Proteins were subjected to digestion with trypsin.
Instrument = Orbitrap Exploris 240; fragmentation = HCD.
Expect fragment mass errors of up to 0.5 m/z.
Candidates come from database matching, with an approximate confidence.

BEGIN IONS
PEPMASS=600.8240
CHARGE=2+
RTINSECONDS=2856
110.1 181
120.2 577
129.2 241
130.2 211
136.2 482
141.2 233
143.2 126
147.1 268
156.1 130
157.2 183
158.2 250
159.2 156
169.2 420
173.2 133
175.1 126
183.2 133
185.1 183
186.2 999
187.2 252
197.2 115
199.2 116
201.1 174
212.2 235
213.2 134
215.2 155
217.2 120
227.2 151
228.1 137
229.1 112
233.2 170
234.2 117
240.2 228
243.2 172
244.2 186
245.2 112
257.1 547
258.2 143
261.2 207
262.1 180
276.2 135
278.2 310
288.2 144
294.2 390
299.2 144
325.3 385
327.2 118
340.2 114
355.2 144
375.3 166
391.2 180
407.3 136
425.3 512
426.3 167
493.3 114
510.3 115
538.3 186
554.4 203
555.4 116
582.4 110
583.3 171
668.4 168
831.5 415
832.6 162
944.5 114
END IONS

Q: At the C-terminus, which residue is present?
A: Lysine, i.e. K.

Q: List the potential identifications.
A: ANALYNFIFK, 0.99

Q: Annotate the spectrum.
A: 186.2 = b2 | 120.2 = immonium F | 257.1 = b3 | 136.2 = immonium Y | 169.2 = b2-NH3 | 831.5 = y6 | 294.2 = y2 | 147.1 = y1 | 158.2 = a2 | 129.2 = y1-H2O | 240.2 = b3-NH3 | 554.4 = y4 | 668.4 = y5 | 832.6 = y6 isotope | 407.3 = y3 | 276.2 = y2-H2O | 944.5 = y7

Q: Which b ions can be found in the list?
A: b2 and b3.

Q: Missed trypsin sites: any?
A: No, none.

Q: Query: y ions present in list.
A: y1, y2, y3, y4, y5, y6 and y7.